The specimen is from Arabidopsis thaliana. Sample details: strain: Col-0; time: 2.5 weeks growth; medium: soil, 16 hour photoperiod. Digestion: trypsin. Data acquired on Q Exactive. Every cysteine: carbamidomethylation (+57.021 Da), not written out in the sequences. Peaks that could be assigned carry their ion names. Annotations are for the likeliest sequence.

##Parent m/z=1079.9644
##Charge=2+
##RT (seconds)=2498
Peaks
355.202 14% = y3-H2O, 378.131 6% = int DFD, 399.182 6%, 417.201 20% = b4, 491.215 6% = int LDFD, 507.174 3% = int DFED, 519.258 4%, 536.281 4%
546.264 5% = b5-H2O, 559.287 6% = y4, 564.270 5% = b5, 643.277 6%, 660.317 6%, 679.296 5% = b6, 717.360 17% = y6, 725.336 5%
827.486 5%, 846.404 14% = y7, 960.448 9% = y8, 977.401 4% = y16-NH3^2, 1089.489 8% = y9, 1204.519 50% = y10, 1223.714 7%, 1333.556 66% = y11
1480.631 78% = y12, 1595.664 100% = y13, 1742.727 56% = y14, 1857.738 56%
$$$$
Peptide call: STLDFDFEDENEGTWEPK (almost certain)
Mods: none
Molecular formula: C95H131N21O37
Theoretical neutral mass: 2157.9015 Da
Precursor error: +5.9 ppm
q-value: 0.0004
Precursor neutral mass: 2157.914 Da